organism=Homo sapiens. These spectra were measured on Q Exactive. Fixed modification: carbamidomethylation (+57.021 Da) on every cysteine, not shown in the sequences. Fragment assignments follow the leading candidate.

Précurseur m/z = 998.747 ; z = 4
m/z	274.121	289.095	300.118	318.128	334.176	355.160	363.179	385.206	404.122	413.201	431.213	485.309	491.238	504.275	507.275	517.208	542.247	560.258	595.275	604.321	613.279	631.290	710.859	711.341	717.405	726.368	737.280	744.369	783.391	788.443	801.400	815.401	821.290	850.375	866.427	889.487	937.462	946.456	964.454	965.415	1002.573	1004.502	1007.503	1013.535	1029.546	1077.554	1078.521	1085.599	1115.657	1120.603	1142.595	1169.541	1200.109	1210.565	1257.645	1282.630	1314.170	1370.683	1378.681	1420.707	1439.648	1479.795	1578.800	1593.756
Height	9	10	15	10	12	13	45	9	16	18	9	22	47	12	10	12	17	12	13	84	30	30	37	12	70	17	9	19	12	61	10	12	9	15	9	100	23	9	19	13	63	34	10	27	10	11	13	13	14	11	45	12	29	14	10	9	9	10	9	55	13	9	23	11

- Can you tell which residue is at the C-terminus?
  It is arginine (R).

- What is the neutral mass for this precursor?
  Mass (neutral) 3990.959 Da, computed as (m/z − 1.00728) × 4.

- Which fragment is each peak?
  274.121 (IC internal) | 289.095 (CQ internal) | 300.118 (b3-H2O) | 318.128 (b3) | 334.176 (IGY internal) | 355.160 (PEQ internal) | 363.179 (y3) | 404.122 (CQD internal) | 413.201 (b4-H2O) | 431.213 (b4) | 491.238 (y4) | 517.208 (ICQD internal) | 542.247 (b5-H2O) | 560.258 (b5) | 604.321 (y5) | 613.279 (b6-H2O) | 631.290 (b6) | 717.405 (y6) | 726.368 (b7-H2O) | 744.369 (b7) | 783.391 (b8-H2O) | 788.443 (y7) | 801.400 (b8) | 889.487 (y8) | 946.456 (b9-H2O) | 964.454 (b9) | 1002.573 (y9) | 1029.546 (y18++) | 1077.554 (b10) | 1115.657 (y10) | 1142.595 (y20++) | 1200.109 (y21++) | 1314.170 (y23++) | 1593.756 (b14)

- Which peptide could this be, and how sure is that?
  ESTLEAIGYICQDIDPEQLQDKSNEILTAIIQGMR
Confidence: near certain

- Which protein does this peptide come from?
  Importin subunit beta-1 (KPNB1, Q14974), residues 148 to 182.

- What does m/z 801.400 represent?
  That's b8 at m/z 801.400, in other words the first 8 residues (ESTLEAIG), charge 1+.